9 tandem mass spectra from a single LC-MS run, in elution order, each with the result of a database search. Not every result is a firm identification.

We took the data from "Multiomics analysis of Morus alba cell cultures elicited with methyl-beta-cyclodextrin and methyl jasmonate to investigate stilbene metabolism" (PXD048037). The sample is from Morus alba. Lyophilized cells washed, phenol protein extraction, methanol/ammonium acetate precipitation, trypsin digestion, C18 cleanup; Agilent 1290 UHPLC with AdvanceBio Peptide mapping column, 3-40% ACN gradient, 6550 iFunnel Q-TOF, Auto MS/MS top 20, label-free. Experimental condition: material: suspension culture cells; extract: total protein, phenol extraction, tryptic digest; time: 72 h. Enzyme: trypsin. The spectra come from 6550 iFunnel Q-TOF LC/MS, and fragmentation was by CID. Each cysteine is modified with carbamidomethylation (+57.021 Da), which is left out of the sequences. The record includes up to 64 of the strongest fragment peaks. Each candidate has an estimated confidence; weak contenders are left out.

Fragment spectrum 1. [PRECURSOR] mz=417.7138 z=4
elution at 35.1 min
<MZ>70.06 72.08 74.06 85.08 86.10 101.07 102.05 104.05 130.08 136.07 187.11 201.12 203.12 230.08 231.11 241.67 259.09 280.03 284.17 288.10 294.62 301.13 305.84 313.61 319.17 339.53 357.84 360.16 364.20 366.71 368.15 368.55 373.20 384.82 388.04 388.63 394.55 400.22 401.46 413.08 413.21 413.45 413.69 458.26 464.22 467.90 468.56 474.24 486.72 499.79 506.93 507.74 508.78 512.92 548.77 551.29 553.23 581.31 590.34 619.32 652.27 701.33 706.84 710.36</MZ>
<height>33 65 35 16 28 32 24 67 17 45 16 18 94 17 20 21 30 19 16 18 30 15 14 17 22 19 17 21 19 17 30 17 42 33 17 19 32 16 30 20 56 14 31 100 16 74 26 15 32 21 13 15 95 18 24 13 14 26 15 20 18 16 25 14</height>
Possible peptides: unknown

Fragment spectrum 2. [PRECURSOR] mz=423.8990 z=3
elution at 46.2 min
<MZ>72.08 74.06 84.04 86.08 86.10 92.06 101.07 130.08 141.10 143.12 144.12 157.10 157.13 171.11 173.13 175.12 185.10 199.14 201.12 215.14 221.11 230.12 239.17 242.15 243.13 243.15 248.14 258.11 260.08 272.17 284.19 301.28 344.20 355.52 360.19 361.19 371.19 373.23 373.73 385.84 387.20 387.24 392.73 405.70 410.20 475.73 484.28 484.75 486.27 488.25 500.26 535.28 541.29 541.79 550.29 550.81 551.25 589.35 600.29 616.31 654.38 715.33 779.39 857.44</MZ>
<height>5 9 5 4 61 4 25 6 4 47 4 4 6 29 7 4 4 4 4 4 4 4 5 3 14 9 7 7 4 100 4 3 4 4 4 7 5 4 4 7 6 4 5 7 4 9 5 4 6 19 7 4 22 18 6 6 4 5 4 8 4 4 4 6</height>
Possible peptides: no peptide assigned

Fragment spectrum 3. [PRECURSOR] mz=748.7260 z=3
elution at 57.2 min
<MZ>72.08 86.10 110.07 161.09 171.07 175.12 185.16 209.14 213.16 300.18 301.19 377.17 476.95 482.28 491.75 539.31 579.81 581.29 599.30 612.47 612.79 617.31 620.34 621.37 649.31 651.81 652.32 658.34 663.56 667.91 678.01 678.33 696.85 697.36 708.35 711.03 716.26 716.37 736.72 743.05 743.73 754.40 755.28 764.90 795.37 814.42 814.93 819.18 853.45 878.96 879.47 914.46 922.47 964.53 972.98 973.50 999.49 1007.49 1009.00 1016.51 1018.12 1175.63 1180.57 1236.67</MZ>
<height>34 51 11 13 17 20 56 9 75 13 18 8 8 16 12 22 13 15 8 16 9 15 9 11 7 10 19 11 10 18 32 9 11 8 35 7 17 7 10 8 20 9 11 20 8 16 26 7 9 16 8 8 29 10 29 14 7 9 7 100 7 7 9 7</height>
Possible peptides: no peptide assigned

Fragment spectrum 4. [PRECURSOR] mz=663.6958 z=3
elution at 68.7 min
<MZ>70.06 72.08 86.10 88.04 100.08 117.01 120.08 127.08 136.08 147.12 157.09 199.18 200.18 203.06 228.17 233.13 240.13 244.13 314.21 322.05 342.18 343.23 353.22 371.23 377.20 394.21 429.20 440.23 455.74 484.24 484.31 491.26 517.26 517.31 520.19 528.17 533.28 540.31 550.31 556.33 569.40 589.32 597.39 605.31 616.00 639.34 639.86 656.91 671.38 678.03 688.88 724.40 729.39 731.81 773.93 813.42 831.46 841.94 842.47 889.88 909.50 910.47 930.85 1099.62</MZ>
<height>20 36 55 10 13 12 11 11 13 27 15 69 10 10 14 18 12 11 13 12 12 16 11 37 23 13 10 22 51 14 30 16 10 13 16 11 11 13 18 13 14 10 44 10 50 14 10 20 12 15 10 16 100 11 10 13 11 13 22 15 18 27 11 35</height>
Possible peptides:
- PLVIEEVEVAPPQANEVR (prob. 0.45)
- something else (prob. 0.55)
Ion assignments:
m/z 517.26: y4
m/z 813.42: y7
m/z 910.47: y8
m/z 455.74: y8++
m/z 491.26: y9++
m/z 605.31: y11++
m/z 909.50: b8
m/z 70.06: imm(P)
m/z 72.08: imm(V)
m/z 86.10: imm(L/I)

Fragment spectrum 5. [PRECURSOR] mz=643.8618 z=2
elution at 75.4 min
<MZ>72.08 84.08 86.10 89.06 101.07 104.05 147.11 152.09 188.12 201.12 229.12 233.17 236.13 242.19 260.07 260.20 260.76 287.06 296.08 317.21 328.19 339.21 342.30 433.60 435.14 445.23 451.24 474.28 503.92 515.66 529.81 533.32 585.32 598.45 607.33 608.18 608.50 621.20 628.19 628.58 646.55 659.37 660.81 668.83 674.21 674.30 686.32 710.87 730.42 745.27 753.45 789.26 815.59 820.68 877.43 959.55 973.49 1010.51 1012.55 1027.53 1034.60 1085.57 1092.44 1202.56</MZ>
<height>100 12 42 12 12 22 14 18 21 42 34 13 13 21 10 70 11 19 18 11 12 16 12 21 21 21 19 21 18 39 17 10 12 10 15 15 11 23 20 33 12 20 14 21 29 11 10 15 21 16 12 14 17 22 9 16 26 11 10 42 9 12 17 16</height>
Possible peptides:
- [+27.9949]-SIVEDLKVDLK (prob. 0.60)
- S[+27.9949]IVEDLKVDLK (prob. 0.25)
- something else (prob. 0.15)
Too few site-determining ions to place the modification firmly.
Ion assignments (best match):
m/z 147.11: y1
m/z 260.20: y2
m/z 474.28: y4
m/z 959.55: y8
m/z 529.81: y9++
m/z 229.12: b2
m/z 328.19: b3
m/z 1027.53: b9
m/z 1010.51: b9-NH3
m/z 201.12: a2
m/z 72.08: imm(V)
m/z 86.10: imm(L/I)

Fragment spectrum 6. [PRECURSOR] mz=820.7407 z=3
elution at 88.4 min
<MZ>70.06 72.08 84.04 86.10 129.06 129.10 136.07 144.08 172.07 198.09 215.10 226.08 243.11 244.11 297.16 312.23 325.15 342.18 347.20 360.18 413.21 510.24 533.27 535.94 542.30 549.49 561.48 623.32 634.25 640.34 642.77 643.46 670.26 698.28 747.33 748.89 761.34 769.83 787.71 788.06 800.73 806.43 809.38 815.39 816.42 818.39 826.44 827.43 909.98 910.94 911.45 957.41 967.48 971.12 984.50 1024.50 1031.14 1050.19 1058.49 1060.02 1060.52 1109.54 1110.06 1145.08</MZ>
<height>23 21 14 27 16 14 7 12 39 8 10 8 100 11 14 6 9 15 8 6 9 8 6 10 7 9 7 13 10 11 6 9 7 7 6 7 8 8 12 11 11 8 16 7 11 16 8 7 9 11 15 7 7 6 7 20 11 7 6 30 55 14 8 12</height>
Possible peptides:
- [+43.0058]-QAVANLWIEVEAHHFDPNAQK (prob. 0.40)
- something else (prob. 0.60)
Ion assignments:
m/z 910.94: y15++
m/z 967.48: y16++
m/z 1024.50: y17++
m/z 1060.02: y18++
m/z 1109.54: y19++
m/z 1145.08: y20++
m/z 172.07: b1
m/z 243.11: b2
m/z 342.18: b3
m/z 413.21: b4
m/z 640.34: b6
m/z 826.44: b7
m/z 129.10: y1-H2O
m/z 226.08: b2-NH3
m/z 325.15: b3-NH3
m/z 623.32: b6-NH3
m/z 809.38: b7-NH3
m/z 144.08: a1
m/z 542.30: internal LWIE
m/z 70.06: imm(P)
m/z 72.08: imm(V)
m/z 86.10: imm(L/I)
m/z 911.45: y15++ 13C
m/z 1060.52: y18++ 13C

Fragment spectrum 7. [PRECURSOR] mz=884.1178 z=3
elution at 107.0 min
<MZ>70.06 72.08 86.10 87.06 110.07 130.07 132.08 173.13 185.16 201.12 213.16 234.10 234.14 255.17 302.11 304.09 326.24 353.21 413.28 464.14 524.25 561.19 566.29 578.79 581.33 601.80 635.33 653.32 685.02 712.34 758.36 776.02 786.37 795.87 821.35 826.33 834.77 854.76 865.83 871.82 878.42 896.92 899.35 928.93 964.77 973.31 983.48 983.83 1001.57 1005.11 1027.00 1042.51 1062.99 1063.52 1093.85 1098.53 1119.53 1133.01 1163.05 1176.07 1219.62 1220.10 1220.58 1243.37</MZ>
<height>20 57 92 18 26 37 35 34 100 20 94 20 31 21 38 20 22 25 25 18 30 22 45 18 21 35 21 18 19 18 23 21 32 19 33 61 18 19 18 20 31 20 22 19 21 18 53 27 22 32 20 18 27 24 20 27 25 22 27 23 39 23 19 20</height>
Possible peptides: no confident match

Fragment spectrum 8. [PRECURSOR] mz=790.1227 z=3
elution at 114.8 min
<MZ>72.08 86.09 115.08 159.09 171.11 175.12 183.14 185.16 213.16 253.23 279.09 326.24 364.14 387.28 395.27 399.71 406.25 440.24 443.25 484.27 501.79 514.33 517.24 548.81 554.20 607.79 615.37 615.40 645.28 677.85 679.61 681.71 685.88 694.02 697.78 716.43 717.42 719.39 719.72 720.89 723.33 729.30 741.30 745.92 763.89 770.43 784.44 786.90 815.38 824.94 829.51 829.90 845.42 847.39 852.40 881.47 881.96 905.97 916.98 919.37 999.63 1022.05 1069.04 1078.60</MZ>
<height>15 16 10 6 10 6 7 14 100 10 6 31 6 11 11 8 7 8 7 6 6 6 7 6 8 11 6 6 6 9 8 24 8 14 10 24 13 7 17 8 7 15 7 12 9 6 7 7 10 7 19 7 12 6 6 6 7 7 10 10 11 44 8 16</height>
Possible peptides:
- VLLPIANGTEPIEAVITIDVLR and a sodium ion in place of a proton (+21.982 Da), position not fixed by the fragments (prob. 0.40)
- something else (prob. 0.60)
Ion assignments:
m/z 175.12: y1
m/z 387.28: y3
m/z 615.37: y5
m/z 716.43: y6
m/z 829.51: y7
m/z 999.63: y9
m/z 881.47: y16++
m/z 916.98: y17++
m/z 1022.05: y19++
m/z 681.71: y19+++
m/z 1078.60: y20++
m/z 213.16: b2
m/z 326.24: b3
m/z 406.25: y7-H2O++
m/z 784.44: p-NH3+++
m/z 395.27: internal LPIA
m/z 443.25: internal ITID
m/z 72.08: imm(V)
m/z 86.09: imm(L/I)

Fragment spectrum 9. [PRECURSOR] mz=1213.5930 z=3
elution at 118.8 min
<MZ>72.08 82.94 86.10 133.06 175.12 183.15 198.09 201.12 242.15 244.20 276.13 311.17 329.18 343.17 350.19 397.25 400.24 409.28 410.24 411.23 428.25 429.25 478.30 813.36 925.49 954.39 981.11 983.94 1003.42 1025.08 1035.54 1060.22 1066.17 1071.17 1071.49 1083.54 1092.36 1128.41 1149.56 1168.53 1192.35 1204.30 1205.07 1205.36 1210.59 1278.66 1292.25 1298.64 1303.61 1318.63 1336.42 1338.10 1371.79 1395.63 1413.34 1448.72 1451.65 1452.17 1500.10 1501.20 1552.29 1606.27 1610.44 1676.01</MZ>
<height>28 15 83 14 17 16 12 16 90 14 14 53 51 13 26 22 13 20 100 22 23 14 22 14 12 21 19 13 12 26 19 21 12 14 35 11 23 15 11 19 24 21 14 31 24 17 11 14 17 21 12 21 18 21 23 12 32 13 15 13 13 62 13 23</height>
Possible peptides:
- IQSVPLVIGQFMEMVDQNNGIVGSTTGSNYYVR, carrying a sodium ion in place of a proton (+21.982 Da) at an undetermined site (prob. 0.40)
- something else (prob. 0.60)
Ion assignments:
m/z 175.12: y1
m/z 1303.61: y12
m/z 983.94: y18++
m/z 1451.65: y26++
m/z 1501.20: y27++
m/z 1606.27: y29++
m/z 242.15: b2
m/z 329.18: b3
m/z 428.25: b4
m/z 311.17: b3-H2O
m/z 410.24: b4-H2O
m/z 411.23: b4-NH3
m/z 409.28: internal VPLV
m/z 72.08: imm(V)
m/z 86.10: imm(L/I)